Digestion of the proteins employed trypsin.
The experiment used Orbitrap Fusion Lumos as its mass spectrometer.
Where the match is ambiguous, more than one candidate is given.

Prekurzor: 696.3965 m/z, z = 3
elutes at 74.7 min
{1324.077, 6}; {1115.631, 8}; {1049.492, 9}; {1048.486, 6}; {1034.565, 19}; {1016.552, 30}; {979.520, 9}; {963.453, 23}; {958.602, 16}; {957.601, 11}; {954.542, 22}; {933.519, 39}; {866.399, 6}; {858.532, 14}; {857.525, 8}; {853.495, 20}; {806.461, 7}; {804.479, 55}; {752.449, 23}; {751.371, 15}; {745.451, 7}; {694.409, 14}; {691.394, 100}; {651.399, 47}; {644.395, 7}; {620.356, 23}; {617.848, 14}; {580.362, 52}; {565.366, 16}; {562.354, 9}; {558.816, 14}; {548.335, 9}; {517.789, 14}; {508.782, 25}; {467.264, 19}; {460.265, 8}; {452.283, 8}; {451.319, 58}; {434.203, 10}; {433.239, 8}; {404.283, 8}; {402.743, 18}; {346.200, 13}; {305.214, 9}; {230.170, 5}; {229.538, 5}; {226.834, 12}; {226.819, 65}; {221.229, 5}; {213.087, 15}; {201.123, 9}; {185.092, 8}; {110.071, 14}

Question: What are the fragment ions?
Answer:
m/z 451.319: y1
m/z 580.362: y2
m/z 651.399: y3
m/z 752.449: y4
m/z 853.495: y5
m/z 954.542: y6
m/z 404.283: b1
m/z 620.356: b3
m/z 691.394: b4
m/z 804.479: b5
m/z 933.519: b6
m/z 1034.565: b7
m/z 562.354: y2-H2O
m/z 1016.552: b7-H2O
m/z 1115.631: b8-H2O
m/z 201.123: int TV
m/z 305.214: cleaved tag

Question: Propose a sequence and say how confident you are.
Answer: {"[TMTpro]-VSQ[Deamidated]ALETVTTTAEK[TMTpro]": "95%"}

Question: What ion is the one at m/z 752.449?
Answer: At m/z 752.449: y4, corresponding to the last 4 residues (TAEK), charge 1+.

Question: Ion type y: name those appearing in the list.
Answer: y1, y2, y3, y4, y5 and y6.

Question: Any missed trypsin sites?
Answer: None were missed.